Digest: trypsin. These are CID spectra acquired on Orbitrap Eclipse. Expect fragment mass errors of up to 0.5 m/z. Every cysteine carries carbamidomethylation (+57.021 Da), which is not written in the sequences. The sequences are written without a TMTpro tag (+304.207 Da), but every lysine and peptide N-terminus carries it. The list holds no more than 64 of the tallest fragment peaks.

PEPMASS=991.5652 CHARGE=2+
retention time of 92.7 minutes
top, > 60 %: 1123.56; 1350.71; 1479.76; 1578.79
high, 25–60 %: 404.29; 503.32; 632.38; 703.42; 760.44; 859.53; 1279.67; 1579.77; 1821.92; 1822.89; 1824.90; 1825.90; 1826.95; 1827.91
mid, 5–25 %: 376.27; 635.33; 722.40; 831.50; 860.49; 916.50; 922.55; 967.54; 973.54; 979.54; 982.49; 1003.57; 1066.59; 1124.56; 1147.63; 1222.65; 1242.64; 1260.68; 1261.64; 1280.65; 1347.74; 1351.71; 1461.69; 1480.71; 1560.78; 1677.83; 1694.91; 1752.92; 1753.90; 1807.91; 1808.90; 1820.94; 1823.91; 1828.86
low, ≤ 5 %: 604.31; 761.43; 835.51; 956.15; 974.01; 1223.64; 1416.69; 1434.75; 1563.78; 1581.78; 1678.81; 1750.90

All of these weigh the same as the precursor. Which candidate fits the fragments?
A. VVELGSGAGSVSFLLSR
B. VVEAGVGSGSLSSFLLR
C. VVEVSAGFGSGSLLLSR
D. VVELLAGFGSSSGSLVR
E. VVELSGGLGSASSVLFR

B: VVEAGVGSGSLSSFLLR.

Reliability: confident
Peak assignments:
- y5, 635.33
- y6, 722.40
- y7, 835.51
- y8, 922.55
- y9, 979.54
- y10, 1066.59
- y11, 1123.56
- y12, 1222.65
- y13, 1279.67
- y14, 1350.71
- y15, 1479.76
- y16, 1578.79
- b1, 404.29
- b2, 503.32
- b3, 632.38
- b4, 703.42
- b5, 760.44
- b6, 859.53
- b7, 916.50
- b8, 1003.57
- b10, 1147.63
- b11, 1260.68
- b12, 1347.74
- b13, 1434.75
- b14, 1581.78
- b15, 1694.91
- b16, 1807.91
- y15-H2O, 1461.69
- y16-H2O, 1560.78
- b11-H2O, 1242.64
- b13-H2O, 1416.69
- b14-H2O, 1563.78
- b15-NH3, 1677.83
- a1, 376.27
- a3, 604.31
- a6, 831.50
- precursor-H2O++, 982.49
- b5 M+1, 761.43
- b6 M+1, 860.49
- y11 M+1, 1124.56
- y12 M+1, 1223.64
- y13 M+1, 1280.65
- y14 M+1, 1351.71
- y15 M+1, 1480.71
- y16 M+1, 1579.77
- b15-NH3 M+1, 1678.81
- b16 M+1, 1808.90